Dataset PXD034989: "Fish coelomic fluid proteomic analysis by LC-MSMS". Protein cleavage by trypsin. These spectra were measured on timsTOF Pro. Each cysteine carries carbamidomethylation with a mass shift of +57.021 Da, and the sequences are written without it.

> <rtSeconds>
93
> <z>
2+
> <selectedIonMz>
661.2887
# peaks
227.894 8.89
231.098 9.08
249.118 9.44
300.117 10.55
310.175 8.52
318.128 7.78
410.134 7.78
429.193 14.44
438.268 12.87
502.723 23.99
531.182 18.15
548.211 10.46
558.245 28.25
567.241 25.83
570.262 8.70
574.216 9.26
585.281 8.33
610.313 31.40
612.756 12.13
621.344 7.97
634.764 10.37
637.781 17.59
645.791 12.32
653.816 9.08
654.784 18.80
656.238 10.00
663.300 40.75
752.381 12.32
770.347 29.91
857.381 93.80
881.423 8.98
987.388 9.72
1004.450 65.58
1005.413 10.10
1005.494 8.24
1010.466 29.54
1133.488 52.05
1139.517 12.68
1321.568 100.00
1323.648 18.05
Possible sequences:
  STEFSCGDKYK	99%
Mods: only the fixed ones
Elemental formula: C56H84N14O21S
Error: -2.1 ppm
Explained intensity: 61%
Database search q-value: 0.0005
Neutral mass: 1320.563 Da
Residues the ladder does not order: S1-T2, G7-D8, Y10-K11
Fragment assignments:
internal TE 231.098
b3-H2O+ 300.117
y2+ 310.175
b3+ 318.128
y7++ 429.193
y3+ 438.268
y8++ 502.723
y9-H2O++ 558.245
y9++ 567.241
y5+ 610.313
y6+ 770.347
y7+ 857.381
y8+ 1004.450
y9+ 1133.488
p+ 1321.568